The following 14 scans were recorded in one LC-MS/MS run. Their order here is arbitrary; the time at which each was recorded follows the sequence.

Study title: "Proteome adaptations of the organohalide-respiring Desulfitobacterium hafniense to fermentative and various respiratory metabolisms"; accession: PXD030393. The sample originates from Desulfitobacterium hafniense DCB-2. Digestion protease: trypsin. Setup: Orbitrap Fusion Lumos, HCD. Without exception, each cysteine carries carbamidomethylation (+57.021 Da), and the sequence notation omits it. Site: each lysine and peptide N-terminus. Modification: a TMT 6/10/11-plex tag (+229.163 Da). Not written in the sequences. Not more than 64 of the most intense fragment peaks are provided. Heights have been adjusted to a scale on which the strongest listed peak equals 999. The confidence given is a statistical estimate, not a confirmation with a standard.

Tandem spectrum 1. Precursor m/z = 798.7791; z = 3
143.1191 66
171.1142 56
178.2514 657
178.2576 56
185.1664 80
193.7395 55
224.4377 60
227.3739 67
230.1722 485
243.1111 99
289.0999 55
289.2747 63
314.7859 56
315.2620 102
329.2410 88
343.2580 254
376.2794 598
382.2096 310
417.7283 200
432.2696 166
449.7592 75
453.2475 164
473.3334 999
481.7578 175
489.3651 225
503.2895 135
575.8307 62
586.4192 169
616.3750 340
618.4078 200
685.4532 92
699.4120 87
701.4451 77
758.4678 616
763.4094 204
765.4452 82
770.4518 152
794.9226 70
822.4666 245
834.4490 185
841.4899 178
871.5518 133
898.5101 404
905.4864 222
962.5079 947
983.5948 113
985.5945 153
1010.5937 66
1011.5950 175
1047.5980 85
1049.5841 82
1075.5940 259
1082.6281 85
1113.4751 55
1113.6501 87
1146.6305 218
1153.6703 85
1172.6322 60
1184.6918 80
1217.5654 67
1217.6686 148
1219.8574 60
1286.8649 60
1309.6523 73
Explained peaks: 230.1722 -> cleaved tag | 315.2620 -> a1 | 343.2580 -> b1 | 376.2794 -> y1 | 489.3651 -> y2 | 503.2895 -> b2 | 616.3750 -> b3 | 618.4078 -> y3 | 699.4120 -> b4-CH4SO | 701.4451 -> y4-CH4SO | 758.4678 -> y5-CH4SO | 763.4094 -> b4 | 765.4452 -> y4 | 770.4518 -> b5-CH4SO | 822.4666 -> y5 | 834.4490 -> b5 | 841.4899 -> b6-CH4SO | 871.5518 -> y6-CH4SO | 898.5101 -> b7-CH4SO | 905.4864 -> b6 | 962.5079 -> b7 | 985.5945 -> y7-CH4SO | 1011.5950 -> b8-CH4SO | 1047.5980 -> a8 | 1075.5940 -> b8 | 1082.6281 -> b9-CH4SO | 1113.6501 -> y8-CH4SO | 1146.6305 -> b9 | 1153.6703 -> b10-CH4SO | 1184.6918 -> y9-CH4SO | 1217.6686 -> b10
Peptide: LCLM(+15.99)AAGIAAQNLGM(+15.99)ELK
ID confidence: very strong, 99%
RT (min): 110.9

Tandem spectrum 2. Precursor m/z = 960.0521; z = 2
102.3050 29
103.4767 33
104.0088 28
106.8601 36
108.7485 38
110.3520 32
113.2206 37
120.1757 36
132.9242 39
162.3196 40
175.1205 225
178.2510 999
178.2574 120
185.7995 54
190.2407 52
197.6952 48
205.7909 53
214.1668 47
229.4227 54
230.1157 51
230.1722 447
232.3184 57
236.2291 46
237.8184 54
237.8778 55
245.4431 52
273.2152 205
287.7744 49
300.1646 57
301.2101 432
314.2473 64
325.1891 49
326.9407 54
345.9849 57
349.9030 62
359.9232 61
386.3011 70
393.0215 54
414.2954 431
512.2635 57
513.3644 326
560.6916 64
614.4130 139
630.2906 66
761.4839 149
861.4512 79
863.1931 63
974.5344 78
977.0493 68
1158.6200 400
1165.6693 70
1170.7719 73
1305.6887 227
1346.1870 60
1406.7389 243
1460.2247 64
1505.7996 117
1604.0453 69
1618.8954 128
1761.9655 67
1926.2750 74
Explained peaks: 175.1205 -> y1 | 230.1157 -> int(TQ) | 230.1722 -> cleaved tag | 273.2152 -> a1 | 301.2101 -> b1 | 386.3011 -> a2 | 414.2954 -> b2 | 513.3644 -> b3 | 614.4130 -> b4 | 761.4839 -> b5 | 861.4512 -> y8 | 974.5344 -> y9 | 1158.6200 -> y11 | 1305.6887 -> y12 | 1406.7389 -> y13 | 1505.7996 -> y14 | 1618.8954 -> y15
Peptide: ALVTFPSLTQSLGAER
ID confidence: very strong, 99%
RT (min): 109.4

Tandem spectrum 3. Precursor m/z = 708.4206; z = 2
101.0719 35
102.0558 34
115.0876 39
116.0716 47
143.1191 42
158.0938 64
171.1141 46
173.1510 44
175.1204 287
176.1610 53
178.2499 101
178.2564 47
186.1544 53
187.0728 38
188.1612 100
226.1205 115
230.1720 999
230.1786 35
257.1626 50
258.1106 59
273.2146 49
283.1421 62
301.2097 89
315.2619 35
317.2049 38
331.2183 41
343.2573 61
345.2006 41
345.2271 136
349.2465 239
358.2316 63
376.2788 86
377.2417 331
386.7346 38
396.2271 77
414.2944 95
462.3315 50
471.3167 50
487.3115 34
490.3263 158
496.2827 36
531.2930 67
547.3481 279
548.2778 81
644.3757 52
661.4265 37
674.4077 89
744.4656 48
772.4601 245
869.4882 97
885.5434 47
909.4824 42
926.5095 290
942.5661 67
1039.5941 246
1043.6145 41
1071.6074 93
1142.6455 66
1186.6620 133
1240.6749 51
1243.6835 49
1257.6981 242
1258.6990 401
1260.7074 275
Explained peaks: 101.0719 -> imm. Q | 102.0558 -> imm. E | 143.1191 -> int(LG-CO) | 158.0938 -> y1-NH3 | 171.1141 -> int(LG) | 175.1204 -> y1 | 187.0728 -> int(GE) | 226.1205 -> int(PQ) | 230.1720 -> cleaved tag | 257.1626 -> y2-NH3 | 258.1106 -> int(GEA) | 283.1421 -> int(GPQ) | 345.2271 -> y3 | 349.2465 -> a1 | 377.2417 -> b1 | 396.2271 -> int(LGPQ) | 462.3315 -> a2 | 490.3263 -> b2 | 531.2930 -> y5 | 547.3481 -> b3 | 644.3757 -> y6 | 744.4656 -> a5 | 772.4601 -> b5 | 869.4882 -> y8 | 885.5434 -> b6 | 909.4824 -> y9-NH3 | 926.5095 -> y9 | 942.5661 -> b7 | 1039.5941 -> y10 | 1043.6145 -> a8 | 1071.6074 -> b8 | 1142.6455 -> b9
Peptide: FLGPQIGEAVR
ID confidence: very strong, 99%
RT (min): 91.1

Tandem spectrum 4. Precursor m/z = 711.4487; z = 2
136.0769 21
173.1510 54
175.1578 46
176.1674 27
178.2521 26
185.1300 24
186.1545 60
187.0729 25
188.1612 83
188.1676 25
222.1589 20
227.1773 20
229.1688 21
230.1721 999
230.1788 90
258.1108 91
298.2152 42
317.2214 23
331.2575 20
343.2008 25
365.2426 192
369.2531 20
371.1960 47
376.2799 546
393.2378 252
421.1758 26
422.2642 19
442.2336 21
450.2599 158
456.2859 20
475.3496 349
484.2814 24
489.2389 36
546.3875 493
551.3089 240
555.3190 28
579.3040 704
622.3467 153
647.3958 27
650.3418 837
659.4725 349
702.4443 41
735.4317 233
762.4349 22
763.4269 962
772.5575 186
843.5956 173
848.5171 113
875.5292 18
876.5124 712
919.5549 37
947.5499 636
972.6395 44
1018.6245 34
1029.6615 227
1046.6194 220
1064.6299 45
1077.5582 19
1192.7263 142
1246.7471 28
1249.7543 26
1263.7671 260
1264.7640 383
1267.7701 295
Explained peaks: 136.0769 -> imm. Y | 185.1300 -> int(AL) | 187.0729 -> int(GE) | 227.1773 -> int(LL) | 230.1721 -> cleaved tag | 258.1108 -> int(GEA) | 298.2152 -> int(ALL) | 365.2426 -> a1 | 369.2531 -> int(ALLA) | 371.1960 -> int(GEAL) | 376.2799 -> y1 | 393.2378 -> b1 | 422.2642 -> a2 | 450.2599 -> b2 | 475.3496 -> y2 | 546.3875 -> y3 | 551.3089 -> a3 | 579.3040 -> b3 | 622.3467 -> a4 | 650.3418 -> b4 | 659.4725 -> y4 | 702.4443 -> p-H2O++ | 735.4317 -> a5 | 763.4269 -> b5 | 772.5575 -> y5 | 843.5956 -> y6 | 848.5171 -> a6 | 876.5124 -> b6 | 919.5549 -> a7 | 947.5499 -> b7 | 972.6395 -> y7 | 1018.6245 -> a8 | 1029.6615 -> y8 | 1046.6194 -> b8
Peptide: YGEALLAVK
ID confidence: very strong, 99%
RT (min): 92.9

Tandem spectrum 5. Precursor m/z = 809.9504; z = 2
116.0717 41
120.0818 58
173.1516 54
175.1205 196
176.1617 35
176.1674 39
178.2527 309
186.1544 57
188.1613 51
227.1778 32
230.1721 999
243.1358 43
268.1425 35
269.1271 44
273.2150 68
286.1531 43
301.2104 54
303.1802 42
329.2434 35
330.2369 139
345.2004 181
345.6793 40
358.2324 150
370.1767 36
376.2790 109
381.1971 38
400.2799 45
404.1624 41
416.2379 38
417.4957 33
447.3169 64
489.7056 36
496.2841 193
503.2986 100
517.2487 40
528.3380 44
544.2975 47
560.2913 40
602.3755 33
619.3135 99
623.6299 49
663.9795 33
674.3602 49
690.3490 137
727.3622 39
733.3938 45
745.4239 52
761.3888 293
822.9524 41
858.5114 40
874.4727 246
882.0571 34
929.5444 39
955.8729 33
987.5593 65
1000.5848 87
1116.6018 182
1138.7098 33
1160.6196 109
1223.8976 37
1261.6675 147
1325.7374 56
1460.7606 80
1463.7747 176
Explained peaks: 175.1205 -> y1 | 230.1721 -> cleaved tag | 286.1531 -> y2-NH3 | 303.1802 -> y2 | 330.2369 -> a1 | 358.2324 -> b1 | 404.1624 -> int(TCAA) | 503.2986 -> y4 | 619.3135 -> b3 | 690.3490 -> b4 | 733.3938 -> a5 | 745.4239 -> y6 | 761.3888 -> b5 | 858.5114 -> y7 | 874.4727 -> b6 | 929.5444 -> y8 | 987.5593 -> b7 | 1000.5848 -> y9 | 1116.6018 -> b8 | 1160.6196 -> y10 | 1261.6675 -> y11
Peptide: QTCAALLEVTQR
ID confidence: very strong, 99%
RT (min): 80.4

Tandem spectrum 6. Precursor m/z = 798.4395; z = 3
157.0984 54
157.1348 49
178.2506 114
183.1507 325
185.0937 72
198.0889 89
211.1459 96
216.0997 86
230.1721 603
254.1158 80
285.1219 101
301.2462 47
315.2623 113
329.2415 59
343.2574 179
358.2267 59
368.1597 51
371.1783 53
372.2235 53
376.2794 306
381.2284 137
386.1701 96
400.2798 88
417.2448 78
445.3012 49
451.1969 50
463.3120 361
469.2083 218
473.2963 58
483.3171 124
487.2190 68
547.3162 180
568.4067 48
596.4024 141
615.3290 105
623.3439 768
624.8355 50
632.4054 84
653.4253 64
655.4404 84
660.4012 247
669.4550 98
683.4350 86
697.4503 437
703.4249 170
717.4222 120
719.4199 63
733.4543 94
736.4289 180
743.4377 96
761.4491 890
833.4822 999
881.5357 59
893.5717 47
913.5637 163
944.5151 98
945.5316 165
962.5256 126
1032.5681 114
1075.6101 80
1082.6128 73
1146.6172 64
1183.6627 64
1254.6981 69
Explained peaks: 157.0984 -> int(PS-CO) | 183.1507 -> int(PI-CO) | 185.0937 -> int(PS) | 198.0889 -> int(NT-H2O) | 211.1459 -> int(PI) | 216.0997 -> int(NT) | 230.1721 -> cleaved tag | 315.2623 -> a1 | 343.2574 -> b1 | 371.1783 -> int(PIC) | 376.2794 -> y1 | 386.1701 -> int(PSSN) | 400.2798 -> b2 | 417.2448 -> y5++ | 445.3012 -> y2-H2O | 463.3120 -> y2 | 483.3171 -> b3-CH4SO | 487.2190 -> int(PSSNT) | 547.3162 -> b3 | 596.4024 -> b4-CH4SO | 623.3439 -> y3 | 632.4054 -> a4 | 660.4012 -> b4 | 697.4503 -> b5-CH4SO | 733.4543 -> a5 | 736.4289 -> y4 | 743.4377 -> b5-H2O | 761.4491 -> b5 | 833.4822 -> y5 | 881.5357 -> b7-CH4SO | 944.5151 -> y6-H2O | 945.5316 -> b7 | 962.5256 -> y6 | 1032.5681 -> b8 | 1075.6101 -> y7 | 1082.6128 -> b9-CH4SO | 1146.6172 -> b9 | 1183.6627 -> b10-CH4SO | 1254.6981 -> b11-CH4SO
Peptide: IGM(+15.99)LTPSSNTALEPICSK
ID confidence: very strong, 99%
RT (min): 94.0

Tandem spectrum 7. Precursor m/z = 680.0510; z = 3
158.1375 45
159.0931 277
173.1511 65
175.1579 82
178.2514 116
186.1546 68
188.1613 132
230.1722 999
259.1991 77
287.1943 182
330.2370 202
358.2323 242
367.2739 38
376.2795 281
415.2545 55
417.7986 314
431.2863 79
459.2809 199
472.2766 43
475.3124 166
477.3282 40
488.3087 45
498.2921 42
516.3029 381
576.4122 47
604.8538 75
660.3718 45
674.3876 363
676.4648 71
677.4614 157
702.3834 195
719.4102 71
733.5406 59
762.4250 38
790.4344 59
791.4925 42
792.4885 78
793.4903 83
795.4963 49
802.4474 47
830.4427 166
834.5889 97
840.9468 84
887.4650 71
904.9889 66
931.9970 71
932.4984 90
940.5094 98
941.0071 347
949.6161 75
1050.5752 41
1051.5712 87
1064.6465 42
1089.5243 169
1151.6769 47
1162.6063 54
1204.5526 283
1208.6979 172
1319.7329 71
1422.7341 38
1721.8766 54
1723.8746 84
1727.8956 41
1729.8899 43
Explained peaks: 159.0931 -> imm. W | 230.1722 -> cleaved tag | 259.1991 -> a1 | 287.1943 -> b1 | 330.2370 -> a2 | 358.2323 -> b2 | 367.2739 -> y2++ | 376.2795 -> y1 | 417.7986 -> y3++ | 431.2863 -> a3 | 459.2809 -> b3 | 475.3124 -> y4++ | 488.3087 -> a4 | 498.2921 -> b4-H2O | 516.3029 -> b4 | 604.8538 -> y7++ | 660.3718 -> y8-NH3++ | 674.3876 -> a5 | 702.3834 -> b5 | 733.5406 -> y2 | 790.4344 -> y10++ | 802.4474 -> a6 | 830.4427 -> b6 | 834.5889 -> y3 | 887.4650 -> b7 | 949.6161 -> y4 | 1064.6465 -> y5 | 1089.5243 -> b9 | 1151.6769 -> y6 | 1204.5526 -> b10 | 1208.6979 -> y7 | 1319.7329 -> y8-NH3
Peptide: GATGWQGSDDTKK
ID confidence: very strong, 99%
RT (min): 61.3

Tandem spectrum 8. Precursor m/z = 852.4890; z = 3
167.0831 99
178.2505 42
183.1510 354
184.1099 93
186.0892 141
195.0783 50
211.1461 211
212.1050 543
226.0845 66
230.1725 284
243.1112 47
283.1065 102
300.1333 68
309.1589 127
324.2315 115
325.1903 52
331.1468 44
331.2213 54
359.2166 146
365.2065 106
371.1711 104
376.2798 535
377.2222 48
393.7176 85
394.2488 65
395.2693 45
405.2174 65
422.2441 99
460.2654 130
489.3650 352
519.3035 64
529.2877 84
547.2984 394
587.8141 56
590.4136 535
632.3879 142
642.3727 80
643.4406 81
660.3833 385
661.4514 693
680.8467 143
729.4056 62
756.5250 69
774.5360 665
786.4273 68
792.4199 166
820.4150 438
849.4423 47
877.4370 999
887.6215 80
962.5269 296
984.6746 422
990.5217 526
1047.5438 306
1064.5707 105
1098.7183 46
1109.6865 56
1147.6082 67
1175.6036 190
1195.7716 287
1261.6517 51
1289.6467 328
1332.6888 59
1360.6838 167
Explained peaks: 183.1510 -> int(PI-CO) | 184.1099 -> int(PN-CO) | 186.0892 -> int(GQ) | 211.1461 -> int(PI) | 212.1050 -> int(PN) | 230.1725 -> cleaved tag | 243.1112 -> int(QN) | 300.1333 -> int(GQN) | 309.1589 -> int(PNP) | 324.2315 -> int(PIL) | 325.1903 -> int(NPI) | 331.1468 -> int(LCG) | 331.2213 -> a1 | 359.2166 -> b1 | 371.1711 -> int(GQNA) | 376.2798 -> y1 | 395.2693 -> int(PILA) | 422.2441 -> int(PNPI) | 460.2654 -> b2 | 489.3650 -> y2 | 519.3035 -> a3 | 529.2877 -> b3-H2O | 547.2984 -> b3 | 590.4136 -> y3 | 632.3879 -> a4 | 642.3727 -> b4-H2O | 643.4406 -> y4-H2O | 660.3833 -> b4 | 661.4514 -> y4 | 756.5250 -> y5-H2O | 774.5360 -> y5 | 792.4199 -> a5 | 820.4150 -> b5 | 849.4423 -> a6 | 877.4370 -> b6 | 887.6215 -> y6 | 962.5269 -> a7 | 984.6746 -> y7 | 990.5217 -> b7 | 1047.5438 -> b8 | 1098.7183 -> y8 | 1147.6082 -> a9 | 1175.6036 -> b9 | 1195.7716 -> y9 | 1261.6517 -> a10 | 1289.6467 -> b10 | 1332.6888 -> a11 | 1360.6838 -> b11
Peptide: ETSLCGLGQNAPNPILATLK
ID confidence: very strong, 99%
RT (min): 110.9

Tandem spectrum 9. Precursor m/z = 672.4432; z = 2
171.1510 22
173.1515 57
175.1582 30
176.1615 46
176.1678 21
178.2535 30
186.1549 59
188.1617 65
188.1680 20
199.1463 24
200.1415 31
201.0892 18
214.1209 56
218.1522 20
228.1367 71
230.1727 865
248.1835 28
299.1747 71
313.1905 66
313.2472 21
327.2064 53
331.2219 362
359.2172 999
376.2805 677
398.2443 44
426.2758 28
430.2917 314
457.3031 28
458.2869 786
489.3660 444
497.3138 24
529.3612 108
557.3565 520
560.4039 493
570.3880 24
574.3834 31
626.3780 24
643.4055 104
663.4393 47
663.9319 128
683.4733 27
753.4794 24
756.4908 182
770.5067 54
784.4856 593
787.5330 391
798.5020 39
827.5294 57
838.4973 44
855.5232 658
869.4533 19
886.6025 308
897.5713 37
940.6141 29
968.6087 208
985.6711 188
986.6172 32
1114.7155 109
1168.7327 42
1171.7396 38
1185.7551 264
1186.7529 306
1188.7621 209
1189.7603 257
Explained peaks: 171.1510 -> int(VV-CO) | 199.1463 -> int(VV) | 200.1415 -> int(NL-CO) | 214.1209 -> int(VN) | 228.1367 -> int(NL) | 230.1727 -> cleaved tag | 299.1747 -> int(NLA) | 313.1905 -> int(VVN) | 327.2064 -> int(VNL) | 331.2219 -> a1 | 359.2172 -> b1 | 376.2805 -> y1 | 398.2443 -> int(VNLA) | 426.2758 -> int(VVNL) | 430.2917 -> a2 | 458.2869 -> b2 | 489.3660 -> y2 | 529.3612 -> a3 | 557.3565 -> b3 | 560.4039 -> y3 | 663.4393 -> p-H2O++ | 663.9319 -> p-NH3++ | 756.4908 -> a5 | 770.5067 -> y5-NH3 | 784.4856 -> b5 | 787.5330 -> y5 | 827.5294 -> a6 | 838.4973 -> b6-NH3 | 855.5232 -> b6 | 886.6025 -> y6 | 940.6141 -> a7 | 968.6087 -> b7 | 985.6711 -> y7
Peptide: EVVNLAIK
ID confidence: very strong, 99%
RT (min): 88.9

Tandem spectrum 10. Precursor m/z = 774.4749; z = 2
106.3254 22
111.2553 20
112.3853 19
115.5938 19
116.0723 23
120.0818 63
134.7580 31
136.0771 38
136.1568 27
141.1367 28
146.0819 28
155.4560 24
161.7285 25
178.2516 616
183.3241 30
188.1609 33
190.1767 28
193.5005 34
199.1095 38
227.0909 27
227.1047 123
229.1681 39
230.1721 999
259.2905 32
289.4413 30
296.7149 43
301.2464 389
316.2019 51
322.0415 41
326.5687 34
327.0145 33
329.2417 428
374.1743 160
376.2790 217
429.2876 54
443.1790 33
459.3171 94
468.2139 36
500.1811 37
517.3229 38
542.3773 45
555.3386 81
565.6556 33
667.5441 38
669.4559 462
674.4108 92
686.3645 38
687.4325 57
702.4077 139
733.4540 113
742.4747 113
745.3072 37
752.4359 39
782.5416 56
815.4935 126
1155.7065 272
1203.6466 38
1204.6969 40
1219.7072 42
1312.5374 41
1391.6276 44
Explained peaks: 120.0818 -> imm. F | 230.1721 -> cleaved tag | 301.2464 -> a1 | 329.2417 -> b1 | 374.1743 -> int(PEF) | 376.2790 -> y1 | 459.3171 -> y2-CH4SO | 555.3386 -> b3 | 669.4559 -> y4-CH4SO | 674.4108 -> a4 | 702.4077 -> b4 | 733.4540 -> y4 | 742.4747 -> p-CH4SO++ | 782.5416 -> y5-CH4SO | 815.4935 -> b5 | 1155.7065 -> y8-CH4SO | 1219.7072 -> y8
Peptide: VPEFLPLM(+15.99)K
ID confidence: strong, 95%
RT (min): 106.6

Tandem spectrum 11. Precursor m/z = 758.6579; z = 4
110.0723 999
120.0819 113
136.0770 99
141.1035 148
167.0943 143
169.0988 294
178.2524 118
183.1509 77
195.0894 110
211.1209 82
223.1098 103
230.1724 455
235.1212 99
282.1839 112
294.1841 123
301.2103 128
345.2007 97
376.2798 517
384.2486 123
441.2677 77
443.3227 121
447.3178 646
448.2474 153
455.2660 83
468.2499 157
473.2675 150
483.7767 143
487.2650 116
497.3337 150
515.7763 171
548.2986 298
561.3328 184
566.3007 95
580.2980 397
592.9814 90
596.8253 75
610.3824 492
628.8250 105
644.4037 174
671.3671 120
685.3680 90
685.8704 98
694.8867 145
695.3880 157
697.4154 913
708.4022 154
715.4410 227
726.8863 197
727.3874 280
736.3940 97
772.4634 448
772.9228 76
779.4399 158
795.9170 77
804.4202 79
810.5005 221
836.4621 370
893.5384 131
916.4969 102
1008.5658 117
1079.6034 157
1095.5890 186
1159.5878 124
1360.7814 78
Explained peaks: 110.0723 -> imm. H | 120.0819 -> imm. F | 136.0770 -> imm. Y | 141.1035 -> int(PA-CO) | 167.0943 -> int(GH-CO) | 169.0988 -> int(PA) | 195.0894 -> int(GH) | 230.1724 -> cleaved tag | 235.1212 -> int(HP) | 282.1839 -> int(PAI) | 301.2103 -> b1 | 376.2798 -> y1 | 384.2486 -> b2-CH4SO | 447.3178 -> y2 | 448.2474 -> b2 | 468.2499 -> int(PAIAD) | 487.2650 -> b7++ | 497.3337 -> b3-CH4SO | 515.7763 -> b8++ | 561.3328 -> b3 | 580.2980 -> b9++ | 610.3824 -> y3 | 628.8250 -> b10++ | 644.4037 -> b4-CH4SO | 685.3680 -> b11++ | 685.8704 -> b11++ iso1 | 697.4154 -> y4 | 708.4022 -> b4 | 715.4410 -> b5-CH4SO | 726.8863 -> b12-H2O++ | 727.3874 -> b12-H2O++ iso1 | 772.4634 -> b6-CH4SO | 779.4399 -> b5 | 804.4202 -> b13++ | 810.5005 -> y5 | 836.4621 -> b6 | 893.5384 -> y6-CH4SO | 1008.5658 -> y7-CH4SO | 1079.6034 -> y8-CH4SO | 1095.5890 -> b9-CH4SO | 1159.5878 -> b9 | 1360.7814 -> y11-CH4SO
Peptide: AM(+15.99)IFAGHGEPLTHPAIADM(+15.99)ISYAK
ID confidence: very strong, 99%
RT (min): 87.6

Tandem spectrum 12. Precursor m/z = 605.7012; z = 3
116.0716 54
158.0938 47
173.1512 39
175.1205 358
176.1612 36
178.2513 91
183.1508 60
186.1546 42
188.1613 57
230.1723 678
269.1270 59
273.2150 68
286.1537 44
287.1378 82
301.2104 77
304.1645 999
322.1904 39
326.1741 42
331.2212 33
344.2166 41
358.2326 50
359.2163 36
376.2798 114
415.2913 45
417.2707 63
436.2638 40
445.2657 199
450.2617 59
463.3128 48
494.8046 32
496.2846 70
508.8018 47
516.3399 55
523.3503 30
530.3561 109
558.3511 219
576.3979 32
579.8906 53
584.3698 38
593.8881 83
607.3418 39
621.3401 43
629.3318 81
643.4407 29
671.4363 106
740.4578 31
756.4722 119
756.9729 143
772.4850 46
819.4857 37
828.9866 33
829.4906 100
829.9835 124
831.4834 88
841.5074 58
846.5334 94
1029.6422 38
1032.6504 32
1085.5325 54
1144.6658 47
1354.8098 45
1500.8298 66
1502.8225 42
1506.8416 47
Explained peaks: 158.0938 -> y1-NH3 | 175.1205 -> y1 | 230.1723 -> cleaved tag | 273.2150 -> a1 | 286.1537 -> y2-H2O | 287.1378 -> y2-NH3 | 301.2104 -> b1 | 304.1645 -> y2 | 326.1741 -> int(PID) | 358.2326 -> b2 | 415.2913 -> int(GK) | 417.2707 -> a3 | 445.2657 -> b3 | 516.3399 -> int(TGK) | 530.3561 -> a4 | 558.3511 -> b4 | 593.8881 -> b8++ | 629.3318 -> y5 | 643.4407 -> a5 | 671.4363 -> b5 | 756.4722 -> b11++ | 756.9729 -> b11++ iso1 | 772.4850 -> b6 | 1144.6658 -> y8
Peptide: AGSLITGKPIDER
ID confidence: very strong, 99%
RT (min): 74.7

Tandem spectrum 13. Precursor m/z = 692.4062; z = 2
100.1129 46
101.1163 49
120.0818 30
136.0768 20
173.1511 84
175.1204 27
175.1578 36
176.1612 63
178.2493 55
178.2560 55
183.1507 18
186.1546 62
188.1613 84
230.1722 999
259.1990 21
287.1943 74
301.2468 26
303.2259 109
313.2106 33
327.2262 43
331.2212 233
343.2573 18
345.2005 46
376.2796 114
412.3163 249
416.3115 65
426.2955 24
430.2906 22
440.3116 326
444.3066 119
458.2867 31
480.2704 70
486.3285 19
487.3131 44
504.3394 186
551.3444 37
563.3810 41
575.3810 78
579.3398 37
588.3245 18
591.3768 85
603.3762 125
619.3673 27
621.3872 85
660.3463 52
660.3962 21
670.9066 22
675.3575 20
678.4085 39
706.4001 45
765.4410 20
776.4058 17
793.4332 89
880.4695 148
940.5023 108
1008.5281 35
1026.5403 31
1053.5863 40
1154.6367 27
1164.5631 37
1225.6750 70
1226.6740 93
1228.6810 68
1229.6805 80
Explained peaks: 120.0818 -> imm. F | 230.1722 -> cleaved tag | 303.2259 -> a1 | 331.2212 -> b1 | 376.2796 -> y1 | 416.3115 -> a2 | 426.2955 -> b2-H2O | 444.3066 -> b2 | 486.3285 -> y2-H2O | 487.3131 -> y2-NH3 | 504.3394 -> y2 | 563.3810 -> a3 | 591.3768 -> b3 | 619.3673 -> y3 | 660.3962 -> b4-H2O | 678.4085 -> b4 | 706.4001 -> y4 | 765.4410 -> b5 | 776.4058 -> y5-NH3 | 793.4332 -> y5 | 880.4695 -> b6 | 940.5023 -> y6 | 1008.5281 -> b7 | 1053.5863 -> y7
Peptide: TIFSSDQK
ID confidence: very strong, 99%
RT (min): 74.1

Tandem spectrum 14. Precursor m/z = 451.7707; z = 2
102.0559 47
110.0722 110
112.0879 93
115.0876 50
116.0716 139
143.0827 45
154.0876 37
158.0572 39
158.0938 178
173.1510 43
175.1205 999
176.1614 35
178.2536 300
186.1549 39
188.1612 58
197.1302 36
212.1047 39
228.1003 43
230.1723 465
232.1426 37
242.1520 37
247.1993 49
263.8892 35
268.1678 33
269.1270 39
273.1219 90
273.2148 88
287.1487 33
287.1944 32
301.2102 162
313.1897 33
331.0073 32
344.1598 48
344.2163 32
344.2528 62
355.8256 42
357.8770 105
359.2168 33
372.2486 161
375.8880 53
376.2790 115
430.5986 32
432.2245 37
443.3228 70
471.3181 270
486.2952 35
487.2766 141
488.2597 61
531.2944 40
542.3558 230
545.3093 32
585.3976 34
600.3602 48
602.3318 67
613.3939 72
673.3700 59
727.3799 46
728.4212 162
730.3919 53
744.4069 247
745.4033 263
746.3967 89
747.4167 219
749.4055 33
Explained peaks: 112.0879 -> imm. R-NH3 | 115.0876 -> int(AA-CO) | 143.0827 -> int(AA) | 158.0938 -> y1-NH3 | 175.1205 -> y1 | 230.1723 -> cleaved tag | 242.1520 -> int(AVA) | 273.1219 -> y2-NH3 | 273.2148 -> a1 | 301.2102 -> b1 | 313.1897 -> int(AVAA) | 344.1598 -> y3-NH3 | 344.2528 -> a2 | 372.2486 -> b2 | 432.2245 -> y4 | 443.3228 -> a3 | 471.3181 -> b3 | 531.2944 -> y5 | 542.3558 -> b4 | 585.3976 -> a5 | 602.3318 -> y6 | 613.3939 -> b5 | 728.4212 -> b6
Peptide: AAVAADR
ID confidence: very strong, 99%
RT (min): 43.8